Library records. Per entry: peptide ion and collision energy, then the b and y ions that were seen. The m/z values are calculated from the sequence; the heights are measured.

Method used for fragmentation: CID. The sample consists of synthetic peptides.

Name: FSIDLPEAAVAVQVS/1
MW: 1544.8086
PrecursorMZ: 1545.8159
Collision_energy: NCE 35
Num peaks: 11
673.356 1 b6
744.425 1 y8
873.435 2 b8
944.472 7 b9
970.520 19 y10
1043.541 19 b10
1083.604 6 y11
1114.578 23 b11
1213.646 54 b12
1341.705 42 b13
1440.773 100 b14

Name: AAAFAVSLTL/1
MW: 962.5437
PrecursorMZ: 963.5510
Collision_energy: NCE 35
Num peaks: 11
361.187 2 b4
432.224 8 b5
531.293 29 b6
532.334 4 y5
603.371 3 y6
618.325 12 b7
731.409 90 b8
750.440 11 y7
821.477 2 y8
832.456 100 b9
892.514 7 y9

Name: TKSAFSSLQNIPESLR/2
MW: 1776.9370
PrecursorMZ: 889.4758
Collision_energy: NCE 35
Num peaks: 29
288.203 1 y2
375.235 7 y3
388.219 2 b4
504.278 2 y4
535.287 4 b5
601.330 100 y5
622.320 3 b6
709.352 4 b7
714.414 12 y6
731.388 1 y13²⁺
745.878 1 b14²⁺
774.904 2 y14²⁺
802.420 2 b15²⁺
822.436 10 b8
828.457 19 y7
838.952 3 y15²⁺
950.494 8 b9
956.516 20 y8
1064.537 7 b10
1069.600 11 y9
1156.632 16 y10
1177.621 64 b11
1243.664 27 y11
1274.674 2 b12
1390.733 10 y12
1403.717 5 b13
1461.770 7 y13
1548.802 16 y14
1603.833 5 b15

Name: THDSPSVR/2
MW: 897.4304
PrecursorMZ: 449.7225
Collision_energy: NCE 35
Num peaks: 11
175.119 4 y1
221.090 6 b4²⁺
239.114 51 b2
354.141 17 b3
362.667 2 b7²⁺
399.199 39 y7²⁺
441.173 37 b4
458.272 9 y4
545.304 31 y5
660.331 100 y6
724.326 3 b7

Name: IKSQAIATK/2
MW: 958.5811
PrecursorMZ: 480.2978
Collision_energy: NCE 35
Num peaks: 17
147.113 1 y1
242.186 14 b2
248.160 2 y2
319.198 5 y3
329.218 2 b3
407.245 2 b8²⁺
423.756 38 y8²⁺
432.282 5 y4
457.277 5 b4
503.319 4 y5
528.314 2 b5
631.377 5 y6
641.398 7 b6
712.435 3 b7
718.409 100 y7
813.483 6 b8
846.504 2 y8